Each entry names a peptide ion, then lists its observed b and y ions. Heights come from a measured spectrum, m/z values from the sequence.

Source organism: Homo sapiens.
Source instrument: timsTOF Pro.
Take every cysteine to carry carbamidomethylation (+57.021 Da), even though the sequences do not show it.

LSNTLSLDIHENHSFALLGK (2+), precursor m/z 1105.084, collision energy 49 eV
* peak 317.218 I=659 <y3+>
* peak 416.214 I=572 <b4+>
* peak 501.340 I=960 <y5+>
* peak 529.298 I=640 <b5+>
* peak 648.408 I=417 <y6+>
* peak 729.414 I=504 <b7+>
* peak 735.440 I=766 <y7+>
* peak 844.441 I=999 <b8+>
* peak 957.525 I=456 <b9+>
* peak 986.542 I=970 <y9+>
* peak 1115.584 I=679 <y10+>
* peak 1223.627 I=601 <b11+>
* peak 1252.643 I=456 <y11+>
* peak 1365.727 I=611 <y12+>
* peak 1480.754 I=271 <y13+>

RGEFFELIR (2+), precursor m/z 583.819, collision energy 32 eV
* peak 343.172 I=438 <b3+>
* peak 401.287 I=735 <y3+>
* peak 490.241 I=999 <b4+>
* peak 766.352 I=768 <b6+>
* peak 824.466 I=347 <y6+>
* peak 879.436 I=471 <b7+>
* peak 992.520 I=479 <b8+>
* peak 1010.531 I=784 <y8+>

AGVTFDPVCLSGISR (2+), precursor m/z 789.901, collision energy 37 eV
* peak 329.182 I=870 <b4+>
* peak 519.289 I=703 <y5+>
* peak 591.277 I=925 <b6+>
* peak 632.373 I=675 <y6+>
* peak 787.398 I=111 <b8+>
* peak 792.403 I=768 <y7+>
* peak 891.472 I=999 <y8+>
* peak 988.524 I=657 <y9+>
* peak 1250.620 I=888 <y11+>
* peak 1317.651 I=546 <b13+>

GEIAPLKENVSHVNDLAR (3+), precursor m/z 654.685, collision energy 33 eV
* peak 300.155 I=397 <b3+>
* peak 359.240 I=474 <y3+>
* peak 371.193 I=201 <b4+>
* peak 588.310 I=316 <y5+>
* peak 627.315 I=559 <y11++>
* peak 687.378 I=628 <y6+>
* peak 691.363 I=406 <y12++>
* peak 747.905 I=768 <y13++>
* peak 796.431 I=999 <y14++>
* peak 824.437 I=546 <y7+>
* peak 831.950 I=568 <y15++>
* peak 911.469 I=307 <y8+>
* peak 1010.538 I=290 <y9+>
* peak 1124.581 I=440 <y10+>
* peak 1138.610 I=307 <b11+>
* peak 1253.623 I=286 <y11+>

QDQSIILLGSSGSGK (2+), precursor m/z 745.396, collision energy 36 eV
* peak 372.151 I=436 <b3+>
* peak 572.267 I=999 <b5+>
* peak 579.273 I=891 <y7+>
* peak 692.357 I=387 <y8+>
* peak 798.436 I=475 <b7+>
* peak 805.441 I=867 <y9+>
* peak 911.520 I=274 <b8+>
* peak 918.525 I=358 <y10+>
* peak 1031.609 I=235 <y11+>
* peak 1118.642 I=93 <y12+>

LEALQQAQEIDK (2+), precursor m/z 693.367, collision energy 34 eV
* peak 243.134 I=861 <b2+>
* peak 314.171 I=500 <b3+>
* peak 504.266 I=396 <y4+>
* peak 555.314 I=560 <b5+>
* peak 632.325 I=353 <y5+>
* peak 683.372 I=534 <b6+>
* peak 703.362 I=698 <y6+>
* peak 831.421 I=517 <y7+>
* peak 959.479 I=551 <y8+>
* peak 1072.563 I=327 <y9+>
* peak 1143.600 I=250 <y10+>
* peak 1272.643 I=999 <y11+>

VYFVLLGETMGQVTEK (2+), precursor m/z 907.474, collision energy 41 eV
* peak 263.139 I=951 <b2+>
* peak 410.207 I=647 <b3+>
* peak 476.271 I=999 <y4+>
* peak 509.276 I=927 <b4+>
* peak 622.360 I=368 <b5+>
* peak 661.352 I=424 <y6+>
* peak 735.444 I=767 <b6+>
* peak 792.392 I=408 <y7+>
* peak 893.440 I=735 <y8+>
* peak 921.508 I=759 <b8+>
* peak 1022.482 I=288 <y9+>
* peak 1022.556 I=360 <b9+>
* peak 1079.504 I=184 <y10+>
* peak 1192.588 I=488 <y11+>
* peak 1305.672 I=392 <y12+>